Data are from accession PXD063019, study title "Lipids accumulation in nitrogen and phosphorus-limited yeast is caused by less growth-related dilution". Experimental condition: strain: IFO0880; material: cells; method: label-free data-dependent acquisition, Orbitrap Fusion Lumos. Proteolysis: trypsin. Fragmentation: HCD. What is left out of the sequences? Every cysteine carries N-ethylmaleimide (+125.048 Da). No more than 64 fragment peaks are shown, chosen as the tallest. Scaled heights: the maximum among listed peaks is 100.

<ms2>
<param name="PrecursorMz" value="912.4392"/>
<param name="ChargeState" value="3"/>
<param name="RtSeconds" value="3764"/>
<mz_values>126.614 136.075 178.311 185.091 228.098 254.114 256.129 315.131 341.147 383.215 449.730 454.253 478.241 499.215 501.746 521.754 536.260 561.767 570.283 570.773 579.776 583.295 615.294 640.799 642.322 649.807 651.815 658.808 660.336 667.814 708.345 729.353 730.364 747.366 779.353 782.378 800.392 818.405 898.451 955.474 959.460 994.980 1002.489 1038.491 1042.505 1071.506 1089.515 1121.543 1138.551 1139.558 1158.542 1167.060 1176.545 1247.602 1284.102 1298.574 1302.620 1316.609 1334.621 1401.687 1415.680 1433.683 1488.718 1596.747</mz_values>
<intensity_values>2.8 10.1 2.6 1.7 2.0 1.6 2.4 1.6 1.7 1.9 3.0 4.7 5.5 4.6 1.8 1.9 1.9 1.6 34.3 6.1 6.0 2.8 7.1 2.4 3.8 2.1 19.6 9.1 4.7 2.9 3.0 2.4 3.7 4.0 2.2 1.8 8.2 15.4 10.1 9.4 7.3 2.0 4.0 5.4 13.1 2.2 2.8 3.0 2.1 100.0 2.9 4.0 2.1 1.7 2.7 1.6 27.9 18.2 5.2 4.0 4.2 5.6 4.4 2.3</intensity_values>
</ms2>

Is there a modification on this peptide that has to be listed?
No, none.

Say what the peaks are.
383.215	y3 +HAR
454.253	y4 +A
583.295	y5 +E
730.364	y6 +F
898.451	y8 +PA
449.730	y8(2+)
955.474	y9 +G
478.241	y9(2+)
1042.505	y10 +S
521.754	y10(2+)
1139.558	y11 +P
570.283	y11(2+)
1302.620	y12 +Y
651.815	y12(2+)
1401.687	y13 +V
1488.718	y14 +S
959.460	y19(2+)
994.980	y20(2+) +A
1038.491	y21(2+) +S
1138.551	y23(2+) +SI
1167.060	y24(2+) +G
1284.102	y26(2+) +SF
256.129	b3 +APS
660.336	b7
747.366	b8 +S
818.405	b9 +A
1002.489	b11 +PS
1089.515	b12 +S
1176.545	b13 +S
1334.621	b15 +AS
1433.683	b16 +V
1596.747	b17 +Y
1121.543	y11-18
561.767	y11-17(2+)
642.322	b7-18
729.353	b8-18
800.392	b9-18
1071.506	b12-18
1158.542	b13-18
1316.609	b15-18
1415.680	b16-18
185.091	PS internal
136.075	imm Y

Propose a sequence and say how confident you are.
APSFGSISAPSSSASVYPSGPAFEAHAR
Reliability: probable, 90%
Next best: PASFGSISAPSSSASVYPSGPAFEAHAR (unlikely, 10%)

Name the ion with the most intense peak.
m/z 1139.558, ion y11, the last 11 residues (PSGPAFEAHAR), charge 1+.

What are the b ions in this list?
b3, b7, b8, b9, b11, b12, b13, b15, b16 and b17.